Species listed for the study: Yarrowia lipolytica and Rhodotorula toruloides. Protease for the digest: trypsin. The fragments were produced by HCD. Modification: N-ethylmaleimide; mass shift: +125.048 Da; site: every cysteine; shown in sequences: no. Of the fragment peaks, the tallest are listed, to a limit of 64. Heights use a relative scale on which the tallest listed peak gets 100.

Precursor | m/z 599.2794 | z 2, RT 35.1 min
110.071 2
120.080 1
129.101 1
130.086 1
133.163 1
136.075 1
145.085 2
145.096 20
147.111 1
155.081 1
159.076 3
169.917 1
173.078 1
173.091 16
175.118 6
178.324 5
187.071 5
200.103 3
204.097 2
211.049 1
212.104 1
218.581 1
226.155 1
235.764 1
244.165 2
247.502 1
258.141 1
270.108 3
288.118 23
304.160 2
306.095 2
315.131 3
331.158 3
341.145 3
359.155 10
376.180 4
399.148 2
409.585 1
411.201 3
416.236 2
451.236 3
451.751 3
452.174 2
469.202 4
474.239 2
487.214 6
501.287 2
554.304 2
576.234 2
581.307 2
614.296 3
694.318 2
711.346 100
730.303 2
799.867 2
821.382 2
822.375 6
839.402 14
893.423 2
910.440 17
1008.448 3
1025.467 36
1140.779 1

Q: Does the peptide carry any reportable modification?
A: No reportable modification.

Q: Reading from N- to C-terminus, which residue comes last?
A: Arginine [R].

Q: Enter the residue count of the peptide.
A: Peptide length = 10 residues.

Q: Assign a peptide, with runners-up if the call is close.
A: TADAQPYFER
Probability correct: 0.99

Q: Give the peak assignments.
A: 120.08 imm. F; 136.08 imm. Y; 145.10 a2; 155.08 b2-H2O; 159.08 int. AD-CO; 173.09 b2; 175.12 y1; 187.07 int. AD; 200.10 int. AQ; 270.11 b3-H2O; 288.12 b3; 304.16 y2; 315.13 int. DAQ; 331.16 a4; 341.15 b4-H2O; 359.16 b4; 411.20 y6-H2O^2; 469.20 b5-H2O; 487.21 b5; 614.30 y4; 694.32 y5-NH3; 711.35 y5; 730.30 b7-NH3; 822.38 y6-NH3; 839.40 y6; 910.44 y7; 1008.45 y8-NH3; 1025.47 y8